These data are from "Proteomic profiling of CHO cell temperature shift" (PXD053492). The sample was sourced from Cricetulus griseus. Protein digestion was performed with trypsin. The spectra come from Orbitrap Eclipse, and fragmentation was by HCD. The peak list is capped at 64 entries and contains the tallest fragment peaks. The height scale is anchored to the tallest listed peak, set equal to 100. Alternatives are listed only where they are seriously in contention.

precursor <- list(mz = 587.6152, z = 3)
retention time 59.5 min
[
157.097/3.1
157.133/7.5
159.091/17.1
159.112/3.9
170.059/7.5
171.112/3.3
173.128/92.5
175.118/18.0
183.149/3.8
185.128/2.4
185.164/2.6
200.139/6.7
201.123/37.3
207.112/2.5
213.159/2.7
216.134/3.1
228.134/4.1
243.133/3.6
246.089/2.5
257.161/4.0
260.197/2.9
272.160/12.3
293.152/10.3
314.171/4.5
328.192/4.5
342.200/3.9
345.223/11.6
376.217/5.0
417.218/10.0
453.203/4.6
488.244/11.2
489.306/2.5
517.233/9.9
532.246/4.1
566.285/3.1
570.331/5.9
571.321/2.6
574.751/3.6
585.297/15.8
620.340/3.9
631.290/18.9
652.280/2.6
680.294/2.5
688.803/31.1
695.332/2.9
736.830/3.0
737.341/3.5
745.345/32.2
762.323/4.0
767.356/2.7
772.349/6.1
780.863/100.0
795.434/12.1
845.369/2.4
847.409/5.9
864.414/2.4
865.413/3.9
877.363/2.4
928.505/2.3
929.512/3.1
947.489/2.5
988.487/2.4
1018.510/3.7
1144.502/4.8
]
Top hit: SLALDIDRDTEDQNR
Conf.: near certain
Molecular formula: C70H117N23O30 | Residues the ladder does not order: S1-L2, D9-E11, Q13-N14
Matched peaks: 157.13 -> int(LA-CO); 173.13 -> a2; 175.12 -> y1; 185.13 -> int(LA); 201.12 -> b2; 272.16 -> b3; 342.20 -> int(LDI); 417.22 -> y3; 517.23 -> y8^2; 532.25 -> y4; 574.75 -> y9^2; 631.29 -> y10^2; 680.29 -> y11-NH3^2; 688.80 -> y11^2; 736.83 -> y12-NH3^2; 745.35 -> y12^2; 772.35 -> y13-NH3^2; 780.86 -> y13^2; 877.36 -> y7
Further peaks fit a co-eluting peptide: SIHDIENSDEMLTQK/3 at m/z 587.27, with 376.22 -> y3; 620.34 -> y5; 695.33 -> b6; 864.41 -> y7